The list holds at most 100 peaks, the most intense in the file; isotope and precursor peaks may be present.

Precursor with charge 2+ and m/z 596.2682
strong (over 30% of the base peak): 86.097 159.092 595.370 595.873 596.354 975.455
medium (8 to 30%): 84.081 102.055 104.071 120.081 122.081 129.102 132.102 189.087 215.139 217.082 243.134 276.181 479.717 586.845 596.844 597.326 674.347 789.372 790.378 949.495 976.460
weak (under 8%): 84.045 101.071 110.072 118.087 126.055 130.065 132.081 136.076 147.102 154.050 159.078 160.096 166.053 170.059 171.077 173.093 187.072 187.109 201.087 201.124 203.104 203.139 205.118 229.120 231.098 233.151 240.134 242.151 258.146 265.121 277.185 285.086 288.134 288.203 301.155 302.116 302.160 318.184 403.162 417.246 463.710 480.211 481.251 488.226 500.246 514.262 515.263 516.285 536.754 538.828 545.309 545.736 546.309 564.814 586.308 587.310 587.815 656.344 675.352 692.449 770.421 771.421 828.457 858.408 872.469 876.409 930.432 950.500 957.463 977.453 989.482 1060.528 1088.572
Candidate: SEWDEQERI
Conf.: 99%
PTMs: none | Mass error: +1.2 ppm | Share of listed intensity explained: 35% | Bond coverage: 7 of 8 | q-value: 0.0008 | From protein: Midasin (MDN1, Q9NU22) | Species: Homo sapiens
Peaks accounted for:
84.045  Imm-E-H2O
86.097  Imm-L/I
101.071  Imm-Q
102.055  Imm-E
132.102  y1+
159.092  Imm-W
160.096  Imm-W iso1
189.087  a2+
217.082  b2+
288.203  y2+
302.116  int WD
403.162  b3+
417.246  y3+
479.717  y7-NH3++
488.226  y7++
545.309  y4+
546.309  y4+ iso1
674.347  y5+
675.352  y5+ iso1
789.372  y6+
790.378  y6+ iso1
975.455  y7+
976.460  y7+ iso1

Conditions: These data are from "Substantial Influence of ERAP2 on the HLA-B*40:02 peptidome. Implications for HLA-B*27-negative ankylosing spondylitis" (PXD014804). The sample was prepared from Homo sapiens. Recorded for this sample: strain: HMy2.C1R transfected with HLA-B*40:02; material: B lymphoblastoid cells; extract: HLA class I-bound peptides (W6/32 immunoaffinity, acid elution). Prep note: protease digestion skipped. These are HCD spectra acquired on Q Exactive.